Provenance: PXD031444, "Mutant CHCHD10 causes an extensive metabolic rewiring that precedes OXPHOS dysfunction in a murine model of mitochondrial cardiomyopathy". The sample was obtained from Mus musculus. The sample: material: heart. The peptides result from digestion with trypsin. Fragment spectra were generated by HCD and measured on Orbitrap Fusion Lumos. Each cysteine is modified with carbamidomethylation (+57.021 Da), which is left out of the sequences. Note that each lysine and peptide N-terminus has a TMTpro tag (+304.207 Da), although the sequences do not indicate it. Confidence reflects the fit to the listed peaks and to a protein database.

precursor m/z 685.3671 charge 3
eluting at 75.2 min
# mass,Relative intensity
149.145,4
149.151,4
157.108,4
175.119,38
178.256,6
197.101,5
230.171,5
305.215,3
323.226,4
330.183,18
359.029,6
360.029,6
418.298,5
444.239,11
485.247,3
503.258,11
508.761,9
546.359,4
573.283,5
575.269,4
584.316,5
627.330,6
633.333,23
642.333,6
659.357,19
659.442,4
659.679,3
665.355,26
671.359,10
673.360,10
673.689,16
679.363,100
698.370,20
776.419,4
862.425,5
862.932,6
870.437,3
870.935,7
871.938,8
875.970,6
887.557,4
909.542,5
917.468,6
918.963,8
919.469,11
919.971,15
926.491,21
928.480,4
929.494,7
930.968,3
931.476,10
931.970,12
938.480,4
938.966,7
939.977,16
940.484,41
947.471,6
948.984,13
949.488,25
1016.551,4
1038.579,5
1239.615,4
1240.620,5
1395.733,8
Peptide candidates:
1. IQLVEEELDRAQER plus a sodium ion in place of a proton (+21.982 Da), site not determined [strong, 90%]
Peaks accounted for:
prec-H2O^3: 679.363
b13^2: 940.484
y1: 175.119
y5: 659.357
y5^2: 330.183
b13-NH3^2: 931.970
y4: 503.258
y7^2: 444.239
y8^2: 508.761
b9: 1395.733
b12^2: 875.970
y5-NH3: 642.333
b6: 1038.579
b1: 418.298
y9^2: 573.283
b5: 909.542
b2: 546.359
b10^2: 776.419
y1-H2O: 157.108
b3: 659.442
y4-H2O: 485.247
y7-NH3: 870.437
tag ion: 305.215